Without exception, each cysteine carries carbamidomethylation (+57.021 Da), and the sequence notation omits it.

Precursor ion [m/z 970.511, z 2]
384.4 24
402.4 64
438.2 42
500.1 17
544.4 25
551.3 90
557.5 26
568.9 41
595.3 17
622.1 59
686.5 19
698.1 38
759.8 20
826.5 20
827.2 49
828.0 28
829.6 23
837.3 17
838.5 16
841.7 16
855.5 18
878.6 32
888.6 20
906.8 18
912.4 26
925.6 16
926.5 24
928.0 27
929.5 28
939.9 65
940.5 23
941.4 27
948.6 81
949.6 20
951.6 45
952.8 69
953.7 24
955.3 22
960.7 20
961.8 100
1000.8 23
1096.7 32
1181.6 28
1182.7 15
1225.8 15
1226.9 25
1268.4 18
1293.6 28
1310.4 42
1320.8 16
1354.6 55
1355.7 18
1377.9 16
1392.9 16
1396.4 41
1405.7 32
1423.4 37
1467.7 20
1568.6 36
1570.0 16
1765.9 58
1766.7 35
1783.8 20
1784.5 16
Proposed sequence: (+42.01)-AAAVTIEELQNQLDARR
Conf.: near certain
PTMs: acetylation on the N-terminus; Chemical formula: C81H138N26O29; Intensity explained: 33%; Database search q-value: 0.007; From protein: DUF4201 domain-containing protein (Tb11.02.0210, Q386P9); Stretches of unproven order: A1-A2, A3-I6, Q10-Q12, D14-R16
Peaks accounted for:
384.4 24 unknown
402.4 64 unknown
438.2 42 b5-H2O+
500.1 17 y4-NH3+
544.4 25 unknown
551.3 90 unknown
557.5 26 y9++
568.9 41 b6+
595.3 17 unknown
622.1 59 y10++
686.5 19 y11++
698.1 38 b7+
759.8 20 unknown
826.5 20 unknown
827.2 49 b8+
828.0 28 b8+ 13C
829.6 23 unknown
837.3 17 unknown
838.5 16 unknown
841.7 16 unknown
855.5 18 unknown
878.6 32 y15++
888.6 20 unknown
906.8 18 unknown
912.4 26 unknown
925.6 16 unknown
926.5 24 unknown
928.0 27 unknown
929.5 28 unknown
939.9 65 unknown
940.5 23 b9+
941.4 27 unknown
948.6 81 unknown
949.6 20 unknown
951.6 45 unknown
952.8 69 unknown
953.7 24 unknown
955.3 22 unknown
960.7 20 unknown
961.8 100 precursor-H2O++
1000.8 23 unknown
1096.7 32 unknown
1181.6 28 unknown
1182.7 15 unknown
1225.8 15 unknown
1226.9 25 unknown
1268.4 18 unknown
1293.6 28 b12-NH3+
1310.4 42 b12+
1320.8 16 unknown
1354.6 55 unknown
1355.7 18 unknown
1377.9 16 unknown
1392.9 16 unknown
1396.4 41 unknown
1405.7 32 unknown
1423.4 37 b13+
1467.7 20 unknown
1568.6 36 unknown
1570.0 16 unknown
1765.9 58 b16+
1766.7 35 b16+ 13C
1783.8 20 unknown
1784.5 16 unknown

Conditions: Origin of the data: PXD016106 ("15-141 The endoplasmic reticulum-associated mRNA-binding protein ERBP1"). The sample originates from Trypanosoma brucei. Experimental condition: material: bloodstream-form cells, affinity-purified protein complexes; extract: tandem affinity purification eluate. Enzyme used for proteolysis: trypsin. These are CID spectra acquired on LTQ Orbitrap. Fragments were measured at unit resolution, so match them within 0.5 m/z.